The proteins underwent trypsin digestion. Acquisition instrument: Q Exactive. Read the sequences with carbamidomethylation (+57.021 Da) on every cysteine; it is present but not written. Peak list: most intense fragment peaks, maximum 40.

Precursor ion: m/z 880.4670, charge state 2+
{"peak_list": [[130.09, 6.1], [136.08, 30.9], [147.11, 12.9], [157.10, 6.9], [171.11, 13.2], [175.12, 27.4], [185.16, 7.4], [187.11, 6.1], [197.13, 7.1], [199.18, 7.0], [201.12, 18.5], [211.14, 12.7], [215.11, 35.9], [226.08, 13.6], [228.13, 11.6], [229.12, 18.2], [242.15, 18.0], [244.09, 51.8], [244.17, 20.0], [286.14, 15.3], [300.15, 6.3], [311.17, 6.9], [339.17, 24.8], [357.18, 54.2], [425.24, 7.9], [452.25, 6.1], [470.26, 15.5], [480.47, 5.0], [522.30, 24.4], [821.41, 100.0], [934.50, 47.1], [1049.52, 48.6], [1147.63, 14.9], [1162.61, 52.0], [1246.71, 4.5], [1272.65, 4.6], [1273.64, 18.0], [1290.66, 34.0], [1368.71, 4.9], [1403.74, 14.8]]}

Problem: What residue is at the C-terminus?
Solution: Arginine (R)

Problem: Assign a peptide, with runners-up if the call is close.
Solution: ENLLQLDIPSDISFR, 99%

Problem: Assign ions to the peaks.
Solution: y1 175.12, internal-IS 201.12, internal-IP 211.14, b2-H2O 226.08, internal-NL 228.13, internal-LD 229.12, internal-LQ 242.15, b2 244.09, b3-H2O 339.17, b3 357.18, b4-H2O 452.25, b4 470.26, y4 522.30, y7 821.41, y8 934.50, y9 1049.52, y10 1162.61, y11-H2O 1272.65, y11-NH3 1273.64, y11 1290.66, y12 1403.74

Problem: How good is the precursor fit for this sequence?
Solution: The m/z calculates to 880.4649, so the error is +2.4 ppm.